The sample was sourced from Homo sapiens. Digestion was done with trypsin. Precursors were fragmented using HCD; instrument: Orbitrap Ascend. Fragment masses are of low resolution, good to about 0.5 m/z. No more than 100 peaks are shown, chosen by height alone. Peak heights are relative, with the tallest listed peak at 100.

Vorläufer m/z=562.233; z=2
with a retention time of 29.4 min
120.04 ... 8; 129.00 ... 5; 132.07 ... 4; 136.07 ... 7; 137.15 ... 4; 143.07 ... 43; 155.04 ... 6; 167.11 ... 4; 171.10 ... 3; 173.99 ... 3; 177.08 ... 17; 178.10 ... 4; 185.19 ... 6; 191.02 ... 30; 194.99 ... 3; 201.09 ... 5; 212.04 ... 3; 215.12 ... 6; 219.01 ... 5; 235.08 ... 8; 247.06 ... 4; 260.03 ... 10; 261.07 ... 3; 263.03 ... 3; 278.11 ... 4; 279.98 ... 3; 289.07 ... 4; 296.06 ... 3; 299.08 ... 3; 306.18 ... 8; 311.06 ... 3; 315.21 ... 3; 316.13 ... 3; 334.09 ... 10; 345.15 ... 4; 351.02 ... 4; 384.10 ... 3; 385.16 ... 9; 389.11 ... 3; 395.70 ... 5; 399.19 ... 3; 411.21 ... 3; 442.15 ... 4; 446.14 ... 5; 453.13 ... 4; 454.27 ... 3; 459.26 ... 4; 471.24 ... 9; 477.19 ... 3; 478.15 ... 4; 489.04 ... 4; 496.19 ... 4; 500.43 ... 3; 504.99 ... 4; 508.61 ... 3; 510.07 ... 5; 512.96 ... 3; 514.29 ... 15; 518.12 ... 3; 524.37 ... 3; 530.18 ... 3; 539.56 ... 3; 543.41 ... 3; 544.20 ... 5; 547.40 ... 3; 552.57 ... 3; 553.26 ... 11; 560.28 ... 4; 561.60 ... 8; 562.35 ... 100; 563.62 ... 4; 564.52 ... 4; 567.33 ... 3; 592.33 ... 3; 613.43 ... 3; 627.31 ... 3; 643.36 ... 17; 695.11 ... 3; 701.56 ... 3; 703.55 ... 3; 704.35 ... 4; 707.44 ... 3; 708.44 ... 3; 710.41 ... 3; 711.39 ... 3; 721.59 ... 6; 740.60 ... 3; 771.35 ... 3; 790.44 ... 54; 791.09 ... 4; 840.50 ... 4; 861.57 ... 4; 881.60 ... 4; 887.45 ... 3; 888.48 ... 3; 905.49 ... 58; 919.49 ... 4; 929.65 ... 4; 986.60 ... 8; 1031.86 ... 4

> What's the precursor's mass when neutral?
It comes to 1122.451 Da, via (m/z − 1.00728) × 2.

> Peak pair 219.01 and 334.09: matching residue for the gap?
Gap: 115.08 | Match: aspartate (D) | Residue mass: 115.03

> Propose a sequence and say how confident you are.
- SMDFEEAER[Label:13C(6)15N(4)], probability 0.99

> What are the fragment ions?
905.49 -> y7, 790.44 -> y6, 191.02 -> a2, 643.36 -> y5, 514.29 -> y4, 553.26 -> precursor-H2O²⁺, 334.09 -> b3, 385.16 -> y3, 306.18 -> a3, 120.04 -> F immonium, 185.19 -> y1, 201.09 -> b2-H2O, 395.70 -> y6²⁺, 219.01 -> b2, 592.33 -> b5-H2O, 316.13 -> b3-H2O, 887.45 -> y7-H2O

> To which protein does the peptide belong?
Thioredoxin-like protein 1 (TXNL1, O43396), residues 203 to 211.

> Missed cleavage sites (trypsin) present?
The peptide contains none.